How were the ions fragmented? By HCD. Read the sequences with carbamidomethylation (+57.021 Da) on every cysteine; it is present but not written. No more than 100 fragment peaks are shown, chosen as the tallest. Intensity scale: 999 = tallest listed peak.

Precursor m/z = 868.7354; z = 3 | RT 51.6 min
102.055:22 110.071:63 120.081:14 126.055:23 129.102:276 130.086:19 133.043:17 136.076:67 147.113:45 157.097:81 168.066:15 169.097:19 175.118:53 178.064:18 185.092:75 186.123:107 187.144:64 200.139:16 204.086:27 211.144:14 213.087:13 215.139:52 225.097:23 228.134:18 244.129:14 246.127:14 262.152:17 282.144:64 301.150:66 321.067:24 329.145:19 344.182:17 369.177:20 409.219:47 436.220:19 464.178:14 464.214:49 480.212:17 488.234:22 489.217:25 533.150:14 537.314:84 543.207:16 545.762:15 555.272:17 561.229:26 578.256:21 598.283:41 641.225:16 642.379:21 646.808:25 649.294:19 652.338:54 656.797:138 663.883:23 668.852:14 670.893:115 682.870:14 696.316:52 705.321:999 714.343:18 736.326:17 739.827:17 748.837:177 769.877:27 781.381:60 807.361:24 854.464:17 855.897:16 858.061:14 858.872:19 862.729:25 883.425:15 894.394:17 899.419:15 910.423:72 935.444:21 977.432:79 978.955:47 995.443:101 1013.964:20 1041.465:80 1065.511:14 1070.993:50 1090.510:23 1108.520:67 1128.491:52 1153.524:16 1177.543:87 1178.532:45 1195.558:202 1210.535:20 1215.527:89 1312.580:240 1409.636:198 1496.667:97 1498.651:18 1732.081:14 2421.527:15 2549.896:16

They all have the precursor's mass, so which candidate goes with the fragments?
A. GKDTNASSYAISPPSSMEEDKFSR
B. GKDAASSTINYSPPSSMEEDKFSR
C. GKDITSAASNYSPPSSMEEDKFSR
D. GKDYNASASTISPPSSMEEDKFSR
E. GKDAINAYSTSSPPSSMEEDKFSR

The peptide is GKDYNASASTISPPSSMEEDKFSR (D).

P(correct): 99%
Marked peaks: 175.118 = y1 +R | 262.152 = y2 +S | 409.219 = y3 +F | 537.314 = y4 +K | 652.338 = y5 +D | 781.381 = y6 +E | 910.423 = y7 +E | 1041.465 = y8 +M | 1128.491 = y9 +S | 1215.527 = y10 +S | 1312.580 = y11 +P | 656.797 = y11^2 | 1409.636 = y12 +P | 705.321 = y12^2 | 1496.667 = y13 +S | 748.837 = y13^2 | 855.897 = y15^2 +TI | 899.419 = y16^2 +S | 1013.964 = y19^2 +ASA | 1070.993 = y20^2 +N | 186.123 = b2 +GK | 301.150 = b3 +D | 464.214 = b4 +Y | 578.256 = b5 +N | 649.294 = b6 +A | 736.326 = b7 +S | 807.361 = b8 +A | 894.394 = b9 +S | 995.443 = b10 +T | 1108.520 = b11 +I | 1195.558 = b12 +S | 598.283 = b12^2 | 646.808 = b13^2 +P | 696.316 = y12-H2O^2 | 739.827 = y13-H2O^2 | 169.097 = b2-NH3 | 561.229 = b5-NH3 | 977.432 = b10-H2O | 489.217 = b10-H2O^2 | 1090.510 = b11-H2O | 545.762 = b11-H2O^2 | 1177.543 = b12-H2O | 1178.532 = b12-NH3 | 436.220 = a4 | 862.729 = precursor-H2O^3 | 157.097 = internal-SP-CO | 185.092 = internal-SP | 187.144 = internal-TI-CO | 215.139 = internal-TI | 244.129 = internal-KD | 282.144 = internal-SPP | 369.177 = internal-SPPS | 464.178 = internal-DYNA | 102.055 = E immonium | 120.081 = F immonium | 136.076 = Y immonium